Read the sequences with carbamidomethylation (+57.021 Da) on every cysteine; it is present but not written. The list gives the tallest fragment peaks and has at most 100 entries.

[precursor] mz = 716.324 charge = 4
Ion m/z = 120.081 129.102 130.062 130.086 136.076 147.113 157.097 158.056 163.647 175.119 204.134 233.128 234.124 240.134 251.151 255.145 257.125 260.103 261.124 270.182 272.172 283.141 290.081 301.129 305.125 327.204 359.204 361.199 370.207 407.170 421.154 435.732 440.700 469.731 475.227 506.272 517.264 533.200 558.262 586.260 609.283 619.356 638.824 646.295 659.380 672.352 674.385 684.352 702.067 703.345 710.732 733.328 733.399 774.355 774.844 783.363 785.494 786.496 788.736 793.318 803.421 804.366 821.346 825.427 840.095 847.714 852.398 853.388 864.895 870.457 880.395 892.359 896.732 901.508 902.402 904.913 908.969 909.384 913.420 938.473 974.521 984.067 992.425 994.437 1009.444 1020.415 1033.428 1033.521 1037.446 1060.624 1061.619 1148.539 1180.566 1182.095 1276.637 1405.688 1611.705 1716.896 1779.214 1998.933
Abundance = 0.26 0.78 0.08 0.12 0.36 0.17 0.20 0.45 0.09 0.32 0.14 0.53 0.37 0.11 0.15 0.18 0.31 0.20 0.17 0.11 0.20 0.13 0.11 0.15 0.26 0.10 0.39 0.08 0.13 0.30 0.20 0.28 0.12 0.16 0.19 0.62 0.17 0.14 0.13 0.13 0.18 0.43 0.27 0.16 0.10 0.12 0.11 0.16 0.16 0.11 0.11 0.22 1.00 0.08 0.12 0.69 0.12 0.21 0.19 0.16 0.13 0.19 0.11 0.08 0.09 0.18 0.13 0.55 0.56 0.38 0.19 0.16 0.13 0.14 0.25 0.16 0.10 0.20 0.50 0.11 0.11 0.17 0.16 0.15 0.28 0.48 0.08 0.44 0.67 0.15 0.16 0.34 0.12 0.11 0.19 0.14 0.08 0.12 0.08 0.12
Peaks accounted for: 175.119 = y1 +R, 272.172 = y2 +P, 359.204 = y3 +S, 506.272 = y4 +F, 619.356 = y5 +L, 733.399 = y6 +N, 870.457 = y7 +H, 435.732 = y7 2+, 1033.521 = y8 +Y, 517.264 = y8 2+, 1148.539 = y9 +D, 1276.637 = y10 +K, 638.824 = y10 2+, 1405.688 = y11 +E, 703.345 = y11 2+, 783.363 = y12 2+ +C, 864.895 = y13 2+ +Y, 913.420 = y14 2+ +P, 609.283 = y14 3+, 804.366 = y19 3+, 853.388 = y20 3+ +F, 902.402 = y21 3+ +F, 158.056 = b1 +[Carbamyl]-N, 305.125 = b2 +F, 909.384 = b7, 1037.446 = b8 +Q, 896.732 = b21 3+, 255.145 = y2-NH3, 774.355 = y12-H2O 2+, 774.844 = y12-NH3 2+, 904.913 = y14-NH3 2+, 892.359 = b7-NH3, 1020.415 = b8-NH3, 130.062 = a1, 1009.444 = a8, 233.128 = internal PY-CO, 261.124 = internal PY, 283.141 = internal GQP, 290.081 = internal CE, 301.129 = internal YH, 421.154 = internal PYC, 533.200 = internal CEKD, 793.318 = internal PYCEKD, 120.081 = imm(F), 136.076 = imm(Y)
First choice: [Carbamyl]-NFFERDGQPYCEKDYHNLFSPR, 0.99
Elemental formula: C127H176N36O39S | Backbone bonds with an ion: 18 of 21 | Protein: Paxillin (PXN, P49023) | Location: 395-416 | Observed mass: 2861.267 Da | Stretches of unproven order: E4-G7

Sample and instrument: The material is from Homo sapiens. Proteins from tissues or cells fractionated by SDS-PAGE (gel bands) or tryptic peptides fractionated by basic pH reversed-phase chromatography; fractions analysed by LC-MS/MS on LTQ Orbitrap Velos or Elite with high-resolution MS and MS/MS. Sample conditions: clinical group: histologically normal; time: adult; material: natural killer cells; extract: basic reversed-phase peptide fractionation; method: basic reversed-phase fractionation, LTQ Orbitrap Elite; fraction: 16. The digest was prepared with trypsin. Fragmentation used: HCD.